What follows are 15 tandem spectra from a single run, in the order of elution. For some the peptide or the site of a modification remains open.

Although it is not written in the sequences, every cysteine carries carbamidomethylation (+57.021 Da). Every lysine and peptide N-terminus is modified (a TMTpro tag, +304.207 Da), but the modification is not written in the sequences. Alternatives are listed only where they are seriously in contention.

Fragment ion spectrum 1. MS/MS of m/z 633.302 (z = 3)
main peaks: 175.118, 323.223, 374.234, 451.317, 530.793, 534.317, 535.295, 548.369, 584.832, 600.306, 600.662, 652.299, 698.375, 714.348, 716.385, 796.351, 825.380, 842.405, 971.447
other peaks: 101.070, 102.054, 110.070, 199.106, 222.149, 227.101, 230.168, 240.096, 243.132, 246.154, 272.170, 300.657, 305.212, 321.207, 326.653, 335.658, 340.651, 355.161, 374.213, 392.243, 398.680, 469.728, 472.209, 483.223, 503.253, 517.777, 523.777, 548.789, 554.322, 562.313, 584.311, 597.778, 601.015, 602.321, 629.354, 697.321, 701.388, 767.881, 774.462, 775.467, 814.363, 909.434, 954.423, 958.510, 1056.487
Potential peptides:
1. S(+79.97)PTGSLEQNPEQAR | 0.98
Labelled peaks:
101.070,imm(Q)
102.054,imm(E)
175.118,y1
199.106,int(PT)
227.101,int(PE)
243.132,int(LE)
246.154,y2
300.657,y5++
305.212,whole tag
355.161,int(PEQ)
374.213,y3
472.209,b1
503.253,y4
600.306,y5
629.354,b4-H3PO4
652.299,b3-H2O
697.321,y6-NH3
714.348,y6
716.385,b5-H3PO4
796.351,b5-H2O
814.363,b5
825.380,y7-NH3
842.405,y7
909.434,b6-H2O
954.423,y8-NH3
958.510,b7-H3PO4
971.447,y8
1056.487,b7

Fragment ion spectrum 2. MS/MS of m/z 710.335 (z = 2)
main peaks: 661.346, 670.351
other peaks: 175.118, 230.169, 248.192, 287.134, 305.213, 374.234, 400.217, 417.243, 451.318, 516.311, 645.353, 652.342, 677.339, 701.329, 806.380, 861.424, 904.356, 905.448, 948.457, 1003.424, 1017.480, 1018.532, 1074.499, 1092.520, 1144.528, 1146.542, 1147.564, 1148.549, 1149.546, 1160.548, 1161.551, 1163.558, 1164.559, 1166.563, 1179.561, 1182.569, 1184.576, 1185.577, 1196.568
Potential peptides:
1. S(+79.97)SSEEVLER | 0.98
Labelled peaks:
175.118,y1
287.134,y2-NH3
305.213,whole tag
400.217,y3-NH3
417.243,y3
516.311,y4
645.353,y5
661.346,precursor-H3PO4++
677.339,b4-H3PO4
701.329,precursor-H2O++
806.380,b5-H3PO4
861.424,y7
904.356,b5
905.448,b6-H3PO4
948.457,y8
1003.424,b6
1018.532,b7-H3PO4
1147.564,b8-H3PO4

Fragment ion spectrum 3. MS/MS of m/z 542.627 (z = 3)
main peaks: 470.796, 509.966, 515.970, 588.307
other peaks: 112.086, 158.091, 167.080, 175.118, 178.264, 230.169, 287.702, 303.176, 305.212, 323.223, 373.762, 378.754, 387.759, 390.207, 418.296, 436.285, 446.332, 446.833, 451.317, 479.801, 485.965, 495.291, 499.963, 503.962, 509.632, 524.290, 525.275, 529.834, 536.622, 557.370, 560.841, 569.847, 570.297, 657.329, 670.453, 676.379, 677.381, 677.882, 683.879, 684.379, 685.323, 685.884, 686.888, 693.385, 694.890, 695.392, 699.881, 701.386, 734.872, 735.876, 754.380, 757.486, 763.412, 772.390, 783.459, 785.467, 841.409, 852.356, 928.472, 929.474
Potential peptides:
1. LRLSPS(+79.97)PTSQR | 0.99
Labelled peaks:
112.086,imm(R-NH3)
158.091,y1-NH3
175.118,y1
287.702,b2++
303.176,y2
305.212,whole tag
378.754,b4-H2O++
387.759,b4++
390.207,y3
418.296,b1
436.285,b5++
470.796,b6-H3PO4++
509.966,precursor-H3PO4+++
536.622,precursor-H2O+++
557.370,b2-NH3
569.847,b8-H3PO4++
570.297,y5-H2O
588.307,y5
657.329,y6-H3PO4
670.453,b3-NH3
754.380,y7-H3PO4
757.486,b4-NH3
841.409,y8-H3PO4
852.356,y7

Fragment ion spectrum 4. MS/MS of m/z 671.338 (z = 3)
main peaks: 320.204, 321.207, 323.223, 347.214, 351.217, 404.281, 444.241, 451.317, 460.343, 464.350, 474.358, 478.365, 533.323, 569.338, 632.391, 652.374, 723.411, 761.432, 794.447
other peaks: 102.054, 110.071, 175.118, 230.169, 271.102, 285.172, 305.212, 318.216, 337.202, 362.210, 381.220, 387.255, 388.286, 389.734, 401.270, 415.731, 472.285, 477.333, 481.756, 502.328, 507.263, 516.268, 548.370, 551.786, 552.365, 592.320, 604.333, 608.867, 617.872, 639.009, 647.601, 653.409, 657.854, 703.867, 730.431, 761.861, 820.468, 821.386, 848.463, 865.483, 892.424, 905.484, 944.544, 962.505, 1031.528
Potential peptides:
1. VEVESGGSAAAT(+79.97)PPLSR | 0.99
Labelled peaks:
102.054,imm(E)
175.118,y1
285.172,y5++
305.212,whole tag
362.210,y7-H3PO4++
404.281,b1
472.285,y4
533.323,b2
569.338,y5
632.391,b3
652.374,y6-H3PO4
723.411,y7-H3PO4
761.432,b4
794.447,y8-H3PO4
820.468,a5
821.386,y7
848.463,b5
865.483,y9-H3PO4
892.424,y8
905.484,b6
962.505,b7
1031.528,b8-H2O

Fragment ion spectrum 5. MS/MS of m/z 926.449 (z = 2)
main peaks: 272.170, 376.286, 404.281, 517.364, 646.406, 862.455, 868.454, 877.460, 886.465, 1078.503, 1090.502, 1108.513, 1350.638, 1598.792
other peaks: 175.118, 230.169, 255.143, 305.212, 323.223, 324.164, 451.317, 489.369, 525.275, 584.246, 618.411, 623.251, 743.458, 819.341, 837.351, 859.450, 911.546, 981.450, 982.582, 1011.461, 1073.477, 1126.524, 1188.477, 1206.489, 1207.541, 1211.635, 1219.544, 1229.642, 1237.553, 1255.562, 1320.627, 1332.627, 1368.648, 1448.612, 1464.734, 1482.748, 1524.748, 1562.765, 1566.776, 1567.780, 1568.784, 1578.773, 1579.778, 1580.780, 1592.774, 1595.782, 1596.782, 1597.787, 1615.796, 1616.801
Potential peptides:
1. VIEPPAASCPSS(+79.97)PR | 0.95
Labelled peaks:
175.118,y1
255.143,y2-NH3
272.170,y2
305.212,whole tag
376.286,a1
404.281,b1
489.369,a2
517.364,b2
525.275,y5-H3PO4
584.246,int(PPAASC)
618.411,a3
623.251,y5
646.406,b3
743.458,b4
877.460,precursor-H3PO4++
911.546,b6
982.582,b7
1011.461,y10-H3PO4
1108.513,y11-H3PO4
1188.477,y11-H2O
1206.489,y11
1211.635,b9-H2O
1229.642,b9
1237.553,y12-H3PO4
1350.638,y13-H3PO4
1448.612,y13
1482.748,b12-H3PO4

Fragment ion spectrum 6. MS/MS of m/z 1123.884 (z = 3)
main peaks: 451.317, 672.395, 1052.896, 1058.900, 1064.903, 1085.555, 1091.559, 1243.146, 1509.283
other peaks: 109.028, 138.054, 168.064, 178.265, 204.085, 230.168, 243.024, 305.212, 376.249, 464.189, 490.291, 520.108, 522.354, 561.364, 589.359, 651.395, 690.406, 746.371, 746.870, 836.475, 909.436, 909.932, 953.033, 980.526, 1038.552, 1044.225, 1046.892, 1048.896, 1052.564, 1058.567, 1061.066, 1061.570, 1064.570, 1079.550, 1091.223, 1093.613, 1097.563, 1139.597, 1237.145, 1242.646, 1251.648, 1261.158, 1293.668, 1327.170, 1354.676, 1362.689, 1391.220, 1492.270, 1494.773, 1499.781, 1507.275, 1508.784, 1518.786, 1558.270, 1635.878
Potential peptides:
1. ANVT(+79.97)PQSS(+79.97)SELRPTTTAALGSGQEAK | 0.35
2. ANVT(+79.97)PQS(+79.97)SSELRPTTTAALGSGQEAK | 0.30
3. ANVTPQS(+79.97)S(+79.97)SELRPTTTAALGSGQEAK | 0.15
4. ANVT(+79.97)PQSSS(+79.97)ELRPTTTAALGSGQEAK | 0.05
Labelled peaks (top candidate):
305.212,whole tag
376.249,b1
451.317,y1
490.291,b2
522.354,y2
561.364,a3
589.359,b3
651.395,y3
672.395,b4-H3PO4
836.475,y5
953.033,y16++
980.526,y7
1052.564,y18-NH3++
1061.066,y18++
1061.570,y18++ 13C
1091.223,precursor-H3PO4+++
1093.613,y8
1251.648,y22-H3PO4++
1635.878,y14

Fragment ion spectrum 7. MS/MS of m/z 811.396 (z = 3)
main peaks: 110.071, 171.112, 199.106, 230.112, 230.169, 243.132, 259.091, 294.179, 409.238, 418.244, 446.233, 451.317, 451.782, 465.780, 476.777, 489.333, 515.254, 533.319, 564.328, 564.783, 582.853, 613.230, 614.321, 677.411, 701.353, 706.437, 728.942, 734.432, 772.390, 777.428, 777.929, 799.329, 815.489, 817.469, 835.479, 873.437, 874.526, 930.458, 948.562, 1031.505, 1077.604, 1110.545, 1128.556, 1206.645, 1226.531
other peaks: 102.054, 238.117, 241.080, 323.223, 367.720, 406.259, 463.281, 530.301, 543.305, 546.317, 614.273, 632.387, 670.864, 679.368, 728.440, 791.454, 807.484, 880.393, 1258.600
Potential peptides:
1. TGTLGTLEEPTGTASVS(+79.97)PSSR | 0.98
Labelled peaks:
102.054,imm(E)
171.112,int(LG)
199.106,int(PT)
230.112,int(GTA)
241.080,int(EE-H2O)
243.132,int(LE)
259.091,int(EE)
406.259,b1
446.233,y4
463.281,b2
515.254,y5-H3PO4
546.317,b3-H2O
564.328,b3
564.783,y12-H3PO4++
613.230,y5
614.321,y6-H3PO4
677.411,b4
701.353,y7-H3PO4
706.437,a5
734.432,b5
772.390,y8-H3PO4
799.329,y7
807.484,a6
817.469,b6-H2O
835.479,b6
873.437,y9-H3PO4
930.458,y10-H3PO4
948.562,b7
1031.505,y11-H3PO4
1077.604,b8
1128.556,y12-H3PO4
1206.645,b9
1226.531,y12

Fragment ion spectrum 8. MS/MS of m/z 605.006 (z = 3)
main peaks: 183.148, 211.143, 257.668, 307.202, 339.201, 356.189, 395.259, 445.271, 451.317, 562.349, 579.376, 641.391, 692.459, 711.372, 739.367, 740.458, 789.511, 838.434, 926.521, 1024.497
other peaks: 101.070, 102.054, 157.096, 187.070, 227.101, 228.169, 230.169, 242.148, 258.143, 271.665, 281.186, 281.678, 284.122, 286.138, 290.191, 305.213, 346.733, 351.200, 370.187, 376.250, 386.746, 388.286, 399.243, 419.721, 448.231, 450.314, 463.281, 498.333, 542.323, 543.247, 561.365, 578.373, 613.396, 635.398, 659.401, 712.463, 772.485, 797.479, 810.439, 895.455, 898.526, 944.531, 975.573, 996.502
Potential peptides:
1. AS(+79.97)PVVGEPLQK | 0.99
Labelled peaks:
101.070,imm(Q)
102.054,imm(E)
157.096,int(VG)
183.148,int(PL-CO)
187.070,int(GE)
211.143,int(PL)
227.101,int(EP)
242.148,int(LQ)
281.678,y2-NH3++
284.122,int(GEP)
286.138,int(VGE)
290.191,y2++
305.213,whole tag
339.201,int(PLQ)
346.733,y3++
376.250,b1
386.746,y4-NH3++
395.259,y4++
445.271,b2-H3PO4
451.317,y1
542.323,b3-H3PO4
543.247,b2
561.365,y2-H2O
562.349,y2-NH3
579.376,y2
641.391,b4-H3PO4
692.459,y3
711.372,a4
739.367,b4
740.458,b5-H3PO4
772.485,y4-NH3
789.511,y4
797.479,b6-H3PO4
810.439,a5
838.434,b5
895.455,b6
926.521,b7-H3PO4
975.573,y6
996.502,a7
1024.497,b7

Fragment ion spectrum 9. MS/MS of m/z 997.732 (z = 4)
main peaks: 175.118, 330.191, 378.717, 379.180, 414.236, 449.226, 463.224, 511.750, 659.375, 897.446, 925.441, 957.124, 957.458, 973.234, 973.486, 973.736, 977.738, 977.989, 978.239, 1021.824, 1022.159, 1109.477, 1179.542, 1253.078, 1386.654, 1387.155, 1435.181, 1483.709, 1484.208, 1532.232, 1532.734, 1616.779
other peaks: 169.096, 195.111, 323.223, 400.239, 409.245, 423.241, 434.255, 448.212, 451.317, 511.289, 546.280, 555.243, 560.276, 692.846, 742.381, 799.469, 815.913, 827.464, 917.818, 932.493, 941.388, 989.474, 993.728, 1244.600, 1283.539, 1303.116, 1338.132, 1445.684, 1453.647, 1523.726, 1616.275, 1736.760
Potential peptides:
1. ERS(+79.97)PAPPPPAVFPAARPEPGEGLSSPAGGSYETGDR | 0.98
Labelled peaks:
169.096,int(PA)
175.118,y1
195.111,int(PP)
330.191,b3-H3PO4++
378.717,b4-H3PO4++
379.180,b3++
414.236,b5-H3PO4++
434.255,b1
448.212,y4
463.224,b5++
511.289,b7-H3PO4++
511.750,b6++
555.243,y11++
560.276,b7++
659.375,b3-H3PO4
692.846,b10++
742.381,b11++
815.913,b12++
827.464,b5-H3PO4
897.446,a5
925.441,b5
941.388,y9
957.124,y29+++
957.458,y29+++ 13C
973.234,precursor-H3PO4++++
973.486,precursor-H3PO4++++ 13C
973.736,precursor-H3PO4++++ 13C2
989.474,y30+++
1021.824,y31+++
1022.159,y31+++ 13C
1109.477,y11
1179.542,y24++
1253.078,y25++
1283.539,y13
1338.132,y27++
1386.654,y28++
1387.155,y28++ 13C
1435.181,y29++
1453.647,y15
1483.709,y30++
1484.208,y30++ 13C
1523.726,y31-NH3++
1532.232,y31++
1532.734,y31++ 13C
1616.275,y33++
1616.779,y33++ 13C
1736.760,y18

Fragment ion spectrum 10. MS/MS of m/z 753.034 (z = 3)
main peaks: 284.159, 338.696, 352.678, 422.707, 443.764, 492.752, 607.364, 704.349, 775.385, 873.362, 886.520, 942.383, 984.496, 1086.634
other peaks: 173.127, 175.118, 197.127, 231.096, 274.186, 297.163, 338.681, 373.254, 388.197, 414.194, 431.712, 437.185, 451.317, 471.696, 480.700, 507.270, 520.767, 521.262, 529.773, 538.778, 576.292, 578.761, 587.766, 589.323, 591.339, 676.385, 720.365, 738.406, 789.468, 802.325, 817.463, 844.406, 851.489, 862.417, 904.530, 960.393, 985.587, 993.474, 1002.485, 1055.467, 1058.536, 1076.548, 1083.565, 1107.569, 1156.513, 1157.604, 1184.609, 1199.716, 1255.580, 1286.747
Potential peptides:
1. SDS(+79.97)QASLTVPLS(+79.97)PHVVR | 0.65
2. S(+79.97)DSQASLTVPLS(+79.97)PHVVR | 0.35
Labelled peaks (top candidate):
175.118,y1
197.127,int(VP)
274.186,y2
338.696,y6-H3PO4++
373.254,y3
443.764,y8-H3PO4++
492.752,y8++
507.270,b2
576.292,b3-H3PO4
607.364,y5
676.385,y6-H3PO4
704.349,b4-H3PO4
775.385,b5-H3PO4
789.468,y7-H3PO4
802.325,b4
862.417,b6-H3PO4
873.362,b5
886.520,y8-H3PO4
942.383,b6-H2O
960.393,b6
984.496,y8
985.587,y9-H3PO4
1055.467,b7-H2O
1076.548,b8-H3PO4
1083.565,y9
1086.634,y10-H3PO4
1156.513,b8-H2O
1184.609,y10
1199.716,y11-H3PO4
1255.580,b9-H2O
1286.747,y12-H3PO4

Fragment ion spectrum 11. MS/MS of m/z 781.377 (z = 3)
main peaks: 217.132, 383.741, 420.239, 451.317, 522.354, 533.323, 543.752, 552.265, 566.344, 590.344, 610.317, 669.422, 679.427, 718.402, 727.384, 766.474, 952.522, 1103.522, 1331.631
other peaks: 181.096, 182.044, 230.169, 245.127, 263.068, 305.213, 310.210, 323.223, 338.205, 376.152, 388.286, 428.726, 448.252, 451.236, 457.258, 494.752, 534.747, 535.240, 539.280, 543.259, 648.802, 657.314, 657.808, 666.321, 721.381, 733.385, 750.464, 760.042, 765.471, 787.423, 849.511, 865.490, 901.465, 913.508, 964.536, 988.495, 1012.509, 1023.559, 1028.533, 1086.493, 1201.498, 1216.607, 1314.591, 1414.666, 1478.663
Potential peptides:
1. DLGQS(+79.97)NSDLDM(+15.99)PFAK | 0.95
Labelled peaks:
217.132,int(PF-CO)
245.127,int(PF)
263.068,int(DM(+15.99))
305.213,whole tag
376.152,int(LDM(+15.99))
383.741,y4++
420.239,b1
451.317,y1
457.258,y5++
522.354,y2
533.323,b2
590.344,b3
669.422,y3
718.402,b4
760.042,precursor-CH4SO+++
766.474,y4
787.423,b5-H3PO4
849.511,y5-CH4SO
901.465,b6-H3PO4
913.508,y5
964.536,y6-CH4SO
988.495,b7-H3PO4
1028.533,y6
1103.522,b8-H3PO4
1201.498,b8
1216.607,b9-H3PO4
1314.591,b9
1331.631,b10-H3PO4
1478.663,b11-H3PO4

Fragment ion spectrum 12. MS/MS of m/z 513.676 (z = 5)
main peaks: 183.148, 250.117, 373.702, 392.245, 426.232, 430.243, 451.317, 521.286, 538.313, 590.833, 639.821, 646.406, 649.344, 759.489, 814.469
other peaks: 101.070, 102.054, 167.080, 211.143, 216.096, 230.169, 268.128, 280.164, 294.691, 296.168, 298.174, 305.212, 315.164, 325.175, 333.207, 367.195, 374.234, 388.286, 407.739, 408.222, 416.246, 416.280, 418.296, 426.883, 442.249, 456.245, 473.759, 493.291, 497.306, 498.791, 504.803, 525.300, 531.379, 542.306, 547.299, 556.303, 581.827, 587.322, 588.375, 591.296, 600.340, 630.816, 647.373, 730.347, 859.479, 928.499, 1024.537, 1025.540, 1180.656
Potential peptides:
1. SEQPLSQVLPSLS(+79.97)PEHK | 0.99
Labelled peaks:
101.070,imm(Q)
102.054,imm(E)
183.148,int(PL-CO)
211.143,int(PL)
216.096,int(SQ)
280.164,int(PLS-H2O)
294.691,y2++
298.174,int(PLS)
305.212,whole tag
315.164,int(SQV)
392.245,b1
407.739,y4++
426.232,int(QPLS)
426.883,y8+++
442.249,y5-H3PO4++
451.317,y1
493.291,a2
498.791,y6-H3PO4++
521.286,b2
525.300,int(PLSQV)
542.306,y7-H3PO4++
588.375,y2
590.833,y8-H3PO4++
591.296,y7++
630.816,y8-H2O++
639.821,y8++
647.373,y9-H3PO4++
649.344,b3
814.469,y4
859.479,b5
928.499,b6-H2O
1180.656,y8-H3PO4

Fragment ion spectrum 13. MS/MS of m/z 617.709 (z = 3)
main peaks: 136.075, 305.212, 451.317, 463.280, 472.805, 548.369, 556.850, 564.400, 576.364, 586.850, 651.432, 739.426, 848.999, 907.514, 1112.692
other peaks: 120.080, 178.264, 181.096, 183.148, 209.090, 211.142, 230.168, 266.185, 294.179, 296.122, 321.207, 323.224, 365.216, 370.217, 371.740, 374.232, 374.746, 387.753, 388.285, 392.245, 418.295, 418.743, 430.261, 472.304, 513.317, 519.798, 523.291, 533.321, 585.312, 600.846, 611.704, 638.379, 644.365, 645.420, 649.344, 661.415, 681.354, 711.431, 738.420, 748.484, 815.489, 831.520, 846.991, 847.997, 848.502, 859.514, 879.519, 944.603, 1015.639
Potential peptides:
1. SALYPALT(-18.01)PSIK | 0.90
Labelled peaks:
136.075,imm(Y)
181.096,int(T(-18.01)P)
294.179,int(LT(-18.01)P)
305.212,whole tag
365.216,int(PALT(-18.01))
374.746,y4++
392.245,b1
451.317,y1
463.280,b2
472.805,y6++
548.369,a3
556.850,y8++
564.400,y2
576.364,b3
611.704,precursor-H2O+++
638.379,y9++
651.432,y3
711.431,a4
739.426,b4
748.484,y4
831.520,y5
879.519,a6
907.514,b6
944.603,y6
1015.639,y7
1112.692,y8

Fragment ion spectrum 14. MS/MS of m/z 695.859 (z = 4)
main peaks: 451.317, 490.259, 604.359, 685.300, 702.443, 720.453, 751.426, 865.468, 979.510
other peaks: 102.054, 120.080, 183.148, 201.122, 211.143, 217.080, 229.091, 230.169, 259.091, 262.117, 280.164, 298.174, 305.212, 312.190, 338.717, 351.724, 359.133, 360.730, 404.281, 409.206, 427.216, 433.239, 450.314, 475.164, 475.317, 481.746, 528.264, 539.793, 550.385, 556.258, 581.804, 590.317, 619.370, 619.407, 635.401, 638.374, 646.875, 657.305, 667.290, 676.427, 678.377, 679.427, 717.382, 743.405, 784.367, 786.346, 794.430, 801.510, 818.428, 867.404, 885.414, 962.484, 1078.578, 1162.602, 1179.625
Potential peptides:
1. VAEFNNVTPLSEEEVTS(+79.97)VK | 0.99
Labelled peaks:
102.054,imm(E)
120.080,imm(F)
183.148,int(PL-CO)
201.122,int(VT)
211.143,int(PL)
217.080,int(SE)
229.091,int(NN)
259.091,int(EE)
262.117,int(FN)
280.164,int(VTP-H2O)
298.174,int(VTP)
305.212,whole tag
312.190,int(TPL)
360.730,y4-H3PO4++
404.281,b1
427.216,int(PLSE)
451.317,y1
475.164,int(SEEE)
475.317,b2
550.385,y2
556.258,int(PLSEE)
604.359,b3
619.407,y3-H3PO4
685.300,int(PLSEEE)
717.382,y3
720.453,y4-H3PO4
751.426,b4
818.428,y4
865.468,b5
962.484,b6-NH3
979.510,b6
1078.578,b7
1162.602,b8-NH3
1179.625,b8

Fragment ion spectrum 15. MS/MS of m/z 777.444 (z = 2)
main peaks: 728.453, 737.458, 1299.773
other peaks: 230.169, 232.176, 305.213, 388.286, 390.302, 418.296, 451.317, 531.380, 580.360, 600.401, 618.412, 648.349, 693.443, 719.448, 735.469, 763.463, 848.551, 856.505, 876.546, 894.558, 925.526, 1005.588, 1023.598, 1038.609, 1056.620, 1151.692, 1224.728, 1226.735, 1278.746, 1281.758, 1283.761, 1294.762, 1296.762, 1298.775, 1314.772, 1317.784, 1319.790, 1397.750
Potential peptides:
1. LLS(+79.97)YLEK | 0.45
2. ILS(+79.97)YLEK | 0.45
Labelled peaks (top candidate):
305.213,whole tag
390.302,a1
418.296,b1
451.317,y1
531.380,b2
580.360,y2
600.401,b3-H3PO4
693.443,y3
728.453,precursor-H3PO4++
763.463,b4-H3PO4
856.505,y4
876.546,b5-H3PO4
925.526,y5-H3PO4
1005.588,b6-H3PO4
1038.609,y6-H3PO4

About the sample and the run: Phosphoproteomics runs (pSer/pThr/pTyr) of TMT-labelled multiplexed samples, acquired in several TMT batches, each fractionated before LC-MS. TMT-labelled peptides enriched for phosphopeptides (pS/pT/pY), fractionated, analysed by LC-MS with a 180 min gradient. Sample conditions: fraction: 6. The protease used was trypsin. The data were collected using HCD fragmentation.